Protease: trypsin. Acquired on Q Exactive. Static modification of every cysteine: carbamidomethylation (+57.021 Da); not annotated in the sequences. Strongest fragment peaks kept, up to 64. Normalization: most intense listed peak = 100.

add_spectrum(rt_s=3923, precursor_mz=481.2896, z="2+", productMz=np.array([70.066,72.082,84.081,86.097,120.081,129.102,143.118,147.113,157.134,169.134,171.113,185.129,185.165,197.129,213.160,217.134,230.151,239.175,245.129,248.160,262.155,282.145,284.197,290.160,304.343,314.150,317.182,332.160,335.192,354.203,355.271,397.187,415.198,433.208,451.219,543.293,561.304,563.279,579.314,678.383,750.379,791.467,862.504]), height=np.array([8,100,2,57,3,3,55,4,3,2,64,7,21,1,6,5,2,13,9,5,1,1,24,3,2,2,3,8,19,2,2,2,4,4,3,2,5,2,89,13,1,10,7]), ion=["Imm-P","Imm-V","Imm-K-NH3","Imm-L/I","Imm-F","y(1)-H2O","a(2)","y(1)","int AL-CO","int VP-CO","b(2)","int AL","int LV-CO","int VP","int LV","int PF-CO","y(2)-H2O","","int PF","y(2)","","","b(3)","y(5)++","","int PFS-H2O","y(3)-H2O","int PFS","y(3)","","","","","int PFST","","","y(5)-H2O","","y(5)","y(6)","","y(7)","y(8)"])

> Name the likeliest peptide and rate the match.
VALVPFSTK - very high

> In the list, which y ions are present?
y1, y2, y3, y5, y6, y7 and y8.

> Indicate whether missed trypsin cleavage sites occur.
No.

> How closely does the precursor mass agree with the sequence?
That is an error of +0.2 ppm, since the calculated m/z is 481.2895.